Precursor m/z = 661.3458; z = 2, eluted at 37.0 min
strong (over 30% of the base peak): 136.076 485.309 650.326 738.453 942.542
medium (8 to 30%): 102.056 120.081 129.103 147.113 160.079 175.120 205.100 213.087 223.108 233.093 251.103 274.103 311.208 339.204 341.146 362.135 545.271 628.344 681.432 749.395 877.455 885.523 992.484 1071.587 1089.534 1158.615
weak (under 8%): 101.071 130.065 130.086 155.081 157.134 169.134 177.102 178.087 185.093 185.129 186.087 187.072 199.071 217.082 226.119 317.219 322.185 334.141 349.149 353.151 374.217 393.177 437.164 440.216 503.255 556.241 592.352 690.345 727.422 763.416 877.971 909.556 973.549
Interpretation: YSEGFGPVPAGIK
Confidence: 0.99
Modified residues: none
Elemental formula: C62H92N14O18
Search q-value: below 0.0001
Neutral mass: 1320.677 Da
Residues the ladder does not order: P7-V8, P9-A10, G11-I12
Peak labels:
102.056  imm(E)
120.081  imm(F)
129.103  y1-H2O
130.086  y1-NH3
136.076  imm(Y)
147.113  y1
155.081  internal GP
177.102  internal GF-CO
187.072  internal EG
199.071  internal SE-H2O
205.100  internal GF
217.082  internal SE
223.108  a2
226.119  internal PAG
233.093  b2-H2O
251.103  b2
274.103  internal SEG
317.219  y3
334.141  internal EGF
339.204  internal PAGI
362.135  b3-H2O
437.164  b4
485.309  y5
681.432  y7
738.453  y8
885.523  y9
942.542  y10
1071.587  y11
1158.615  y12
Another precursor seems to contribute: MTPDQVFEQAR, charge 2, m/z 661.32; its peaks: y1 175.120, y3 374.217, y4 503.255, y5 650.326, y6 749.395, y7 877.455, y8 992.484, y9 1089.534

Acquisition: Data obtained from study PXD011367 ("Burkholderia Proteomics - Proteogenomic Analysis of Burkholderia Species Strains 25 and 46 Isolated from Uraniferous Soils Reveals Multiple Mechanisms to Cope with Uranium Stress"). The sample was sourced from Burkholderia sp. H5.7(2011). Experimental condition: strain: SRS-46; genome: SAMN08567954; material: cells; treatment: untreated (no uranium); dose: 0 µM uranium; time: 1 day; medium: 4 M medium with 0.04% yeast extract. Cleaved with trypsin. For these measurements the instrument was Q Exactive.